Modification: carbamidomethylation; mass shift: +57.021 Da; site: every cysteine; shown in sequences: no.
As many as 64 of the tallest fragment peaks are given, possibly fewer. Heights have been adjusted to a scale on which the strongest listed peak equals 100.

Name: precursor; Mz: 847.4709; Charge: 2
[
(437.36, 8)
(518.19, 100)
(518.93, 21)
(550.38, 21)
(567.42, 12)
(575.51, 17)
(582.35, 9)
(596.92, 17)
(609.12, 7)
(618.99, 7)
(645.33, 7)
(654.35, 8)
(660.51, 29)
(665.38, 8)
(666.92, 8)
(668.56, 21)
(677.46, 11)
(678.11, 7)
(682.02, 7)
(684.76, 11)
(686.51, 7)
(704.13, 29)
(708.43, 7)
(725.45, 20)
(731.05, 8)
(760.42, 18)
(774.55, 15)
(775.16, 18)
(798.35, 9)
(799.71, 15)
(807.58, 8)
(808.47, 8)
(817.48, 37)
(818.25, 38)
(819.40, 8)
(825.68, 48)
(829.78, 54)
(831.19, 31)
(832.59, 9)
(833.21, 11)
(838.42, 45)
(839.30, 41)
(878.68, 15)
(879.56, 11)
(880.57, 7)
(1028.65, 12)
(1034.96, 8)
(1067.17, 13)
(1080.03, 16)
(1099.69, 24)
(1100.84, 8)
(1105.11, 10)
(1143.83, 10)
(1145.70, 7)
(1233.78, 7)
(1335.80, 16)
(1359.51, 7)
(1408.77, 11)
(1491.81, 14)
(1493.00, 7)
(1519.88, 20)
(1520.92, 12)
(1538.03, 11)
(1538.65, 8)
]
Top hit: INSTEDRAVLHVALR 99%
Modifications: none
Matched intensity: 35%
Backbone bonds with an ion: 10 of 14
Organism: Rattus norvegicus
Measured neutral mass: 1692.927 Da
Order taken from the database: I1-E5
Interpreted peaks: y(9)^2 (518.19), b(10)^2 (550.38), y(10)^2 (575.51), b(11)^2 (618.99), b(6) (660.51), b(12)^2 (668.56), b(13)^2 (704.13), y(6) (708.43), y(7) (807.58), precursor-H2O^2 (838.42), y(8) (878.68), b(10) (1099.69), b(10) isotope (1100.84), b(12) (1335.80), b(14) (1519.88), b(14) isotope (1520.92)

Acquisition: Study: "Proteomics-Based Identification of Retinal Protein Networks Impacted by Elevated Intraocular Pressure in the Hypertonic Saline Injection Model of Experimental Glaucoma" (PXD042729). Sample origin: Rattus norvegicus. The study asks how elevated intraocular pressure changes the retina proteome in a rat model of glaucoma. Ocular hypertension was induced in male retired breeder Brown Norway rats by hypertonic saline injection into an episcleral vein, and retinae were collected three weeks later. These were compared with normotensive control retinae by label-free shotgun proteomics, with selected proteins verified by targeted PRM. Proteins were proteolysed with trypsin. The data come from LTQ Orbitrap Velos. MS2 resolution: low (0.5 m/z tolerance).